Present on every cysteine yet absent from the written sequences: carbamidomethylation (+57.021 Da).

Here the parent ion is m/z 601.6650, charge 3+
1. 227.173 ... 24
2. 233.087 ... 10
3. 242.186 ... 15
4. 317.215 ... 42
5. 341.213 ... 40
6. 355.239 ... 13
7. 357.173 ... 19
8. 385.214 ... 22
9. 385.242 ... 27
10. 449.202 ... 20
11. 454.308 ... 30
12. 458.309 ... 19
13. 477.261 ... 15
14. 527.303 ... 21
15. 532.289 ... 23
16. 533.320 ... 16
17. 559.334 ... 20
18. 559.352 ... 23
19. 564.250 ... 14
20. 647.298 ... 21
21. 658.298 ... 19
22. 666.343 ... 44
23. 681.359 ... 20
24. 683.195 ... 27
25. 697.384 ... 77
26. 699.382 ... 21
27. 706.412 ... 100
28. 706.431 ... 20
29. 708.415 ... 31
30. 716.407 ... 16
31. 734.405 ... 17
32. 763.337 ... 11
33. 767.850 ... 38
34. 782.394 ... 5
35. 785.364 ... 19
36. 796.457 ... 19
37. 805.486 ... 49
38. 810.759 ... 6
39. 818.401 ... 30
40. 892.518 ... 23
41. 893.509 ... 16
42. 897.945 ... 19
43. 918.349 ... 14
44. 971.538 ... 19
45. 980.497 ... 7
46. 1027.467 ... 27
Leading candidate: VQILQDVDSVFIEGLK
How sure: 99%
Mods: none | Formula: C82H135N19O26 | Calculated mass: 1801.9826 Da | Matched intensity: 43% | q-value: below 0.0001 | Protein: GMP synthase [glutamine-hydrolyzing] (guaA, A5FHB4) | Protein's organism: Flavobacterium johnsoniae | Neutral mass: 1801.973 Da | Residues whose order the peaks leave open: V1-I3, Q5-D6, I12-E13, G14-K16
Fragment annotation: 317.215 -> y3, 559.352 -> y5, 706.412 -> y6, 805.486 -> y7, 892.518 -> y8, 341.213 -> b3, 454.308 -> b4, 697.384 -> b6, 796.457 -> b7, 242.186 -> y2-H2O, 666.343 -> y12-H2O(2+), 980.497 -> b9-H2O, 449.202 -> internal-DSVF

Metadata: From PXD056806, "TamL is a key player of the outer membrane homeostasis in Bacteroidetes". Species: Flavobacterium johnsoniae. Experimental condition: medium: CYE medium. enzyme=trypsin. Acquired on timsTOF Pro.